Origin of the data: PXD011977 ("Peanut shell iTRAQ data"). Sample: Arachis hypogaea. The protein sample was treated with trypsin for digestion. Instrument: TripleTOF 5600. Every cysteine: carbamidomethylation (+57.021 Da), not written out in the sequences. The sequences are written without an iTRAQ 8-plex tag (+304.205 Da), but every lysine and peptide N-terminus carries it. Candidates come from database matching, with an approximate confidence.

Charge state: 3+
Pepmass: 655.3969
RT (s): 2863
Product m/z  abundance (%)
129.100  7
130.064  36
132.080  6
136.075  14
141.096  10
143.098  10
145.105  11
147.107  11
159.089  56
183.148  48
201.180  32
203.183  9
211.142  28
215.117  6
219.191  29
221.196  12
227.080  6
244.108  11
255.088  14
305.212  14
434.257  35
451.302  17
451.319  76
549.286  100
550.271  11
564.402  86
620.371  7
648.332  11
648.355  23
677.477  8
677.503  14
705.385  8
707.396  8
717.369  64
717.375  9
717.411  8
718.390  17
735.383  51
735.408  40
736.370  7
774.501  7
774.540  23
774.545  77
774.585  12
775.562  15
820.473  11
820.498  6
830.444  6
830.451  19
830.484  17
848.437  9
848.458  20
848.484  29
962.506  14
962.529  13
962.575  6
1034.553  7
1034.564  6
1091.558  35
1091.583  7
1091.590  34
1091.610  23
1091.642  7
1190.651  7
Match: EDVSIWGVPLLK
Estimated confidence: very strong
PTMs: only the fixed ones; Chemical formula: C78[13C]14H150N20[15N]2O24; Matched intensity: 43%; Bond coverage: 11 of 11; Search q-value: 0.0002; Measured neutral mass: 1963.169 Da; Order not shown by the fragments: none
Assignments: 451.319 y1 | 564.402 y2 | 677.477 y3 | 774.540 y4 | 434.257 b1 | 549.286 b2 | 648.355 b3 | 735.383 b4 | 848.458 b5 | 1034.553 b6 | 1091.558 b7 | 1190.651 b8 | 717.375 b4-H2O | 830.451 b5-H2O | 820.473 a5 | 244.108 internal WG | 159.089 W immonium | 305.212 tag ion